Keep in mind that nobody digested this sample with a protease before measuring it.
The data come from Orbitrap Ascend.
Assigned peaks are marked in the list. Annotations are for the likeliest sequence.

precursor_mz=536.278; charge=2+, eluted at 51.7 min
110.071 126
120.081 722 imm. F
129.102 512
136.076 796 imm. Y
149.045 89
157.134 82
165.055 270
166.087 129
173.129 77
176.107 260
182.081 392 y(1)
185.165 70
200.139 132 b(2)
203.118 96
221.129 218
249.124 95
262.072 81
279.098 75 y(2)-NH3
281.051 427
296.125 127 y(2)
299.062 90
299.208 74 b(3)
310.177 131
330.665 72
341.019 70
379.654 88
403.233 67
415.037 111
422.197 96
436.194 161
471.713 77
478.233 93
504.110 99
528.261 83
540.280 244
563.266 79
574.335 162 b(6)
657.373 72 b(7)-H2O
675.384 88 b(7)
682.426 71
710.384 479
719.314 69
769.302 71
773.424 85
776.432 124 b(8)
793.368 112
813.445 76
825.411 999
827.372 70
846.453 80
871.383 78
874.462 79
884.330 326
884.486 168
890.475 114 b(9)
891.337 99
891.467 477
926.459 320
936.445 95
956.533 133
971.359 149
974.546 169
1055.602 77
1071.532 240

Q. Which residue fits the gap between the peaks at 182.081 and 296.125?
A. Gap 114.044: asparagine (N), residue mass 114.043.

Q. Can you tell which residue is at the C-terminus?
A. Residue: tyrosine (Y).

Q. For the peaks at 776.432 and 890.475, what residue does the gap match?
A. Gap 114.043: asparagine (N), residue mass 114.043.

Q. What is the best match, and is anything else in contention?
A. AKVFGATTNY (99%)

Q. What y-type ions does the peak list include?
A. y1 and y2.

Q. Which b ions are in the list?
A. b2, b3, b6, b7, b8 and b9.

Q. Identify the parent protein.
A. E3 SUMO-protein ligase ZBED1 (ZBED1, O96006), residues 262 to 271.

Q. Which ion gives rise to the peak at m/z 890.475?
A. m/z 890.475 is assigned as b(9), that is, the first 9 residues (AKVFGATTN), charge 1+.